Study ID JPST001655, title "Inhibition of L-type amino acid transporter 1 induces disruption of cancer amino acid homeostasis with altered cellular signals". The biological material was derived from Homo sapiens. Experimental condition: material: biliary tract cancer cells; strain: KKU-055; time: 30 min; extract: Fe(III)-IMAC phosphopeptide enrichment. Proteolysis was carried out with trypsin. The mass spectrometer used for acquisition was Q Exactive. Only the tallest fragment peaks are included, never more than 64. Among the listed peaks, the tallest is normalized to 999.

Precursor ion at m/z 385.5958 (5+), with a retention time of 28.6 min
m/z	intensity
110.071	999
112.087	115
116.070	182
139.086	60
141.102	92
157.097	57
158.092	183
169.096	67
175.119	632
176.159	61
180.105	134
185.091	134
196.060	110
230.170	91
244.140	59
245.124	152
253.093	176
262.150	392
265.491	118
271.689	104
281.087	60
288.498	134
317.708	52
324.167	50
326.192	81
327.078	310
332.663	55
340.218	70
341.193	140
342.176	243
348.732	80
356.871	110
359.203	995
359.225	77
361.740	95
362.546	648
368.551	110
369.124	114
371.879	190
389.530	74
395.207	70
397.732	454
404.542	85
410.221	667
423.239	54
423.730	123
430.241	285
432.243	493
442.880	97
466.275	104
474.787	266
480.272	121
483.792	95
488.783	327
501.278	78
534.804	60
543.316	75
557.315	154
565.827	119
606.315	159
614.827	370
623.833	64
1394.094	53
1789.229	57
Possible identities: {"(tmt)-RRHDS(ph)LHDPAAPSR": 0.99}
Mods: a TMT 6/10/11-plex tag on the N-terminus and phosphorylation on S5
Elemental formula: C74[13C]4H128N28[15N]O26P
Monoisotopic mass: 1922.9427 Da
Matched intensity: 60%
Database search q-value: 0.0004
Taxon: Homo sapiens
Precursor neutral mass: 1922.943 Da
Residues the ladder does not order: R1-R2, S5-D8
Marked peaks: 175.119 (y1); 262.150 (y2); 359.203 (y3); 180.105 (y3 2+); 430.241 (y4); 501.278 (y5); 271.689 (b2 2+); 340.218 (b3 2+); 397.732 (b4 2+); 265.491 (b4 3+); 442.880 (b8 3+); 158.092 (y1-NH3); 244.140 (y2-H2O); 245.124 (y2-NH3); 341.193 (y3-H2O); 342.176 (y3-NH3); 432.243 (b5-H3PO4 2+); 488.783 (b6-H3PO4 2+); 557.315 (b7-H3PO4 2+); 614.827 (b8-H3PO4 2+); 141.102 (PA-CO internal); 157.097 (PS-CO internal); 169.096 (PA internal); 185.091 (PS internal); 253.093 (HD internal); 281.087 (S(ph)L internal); 110.071 (Imm-H); 112.087 (Imm-R-NH3); 230.170 (tag ion)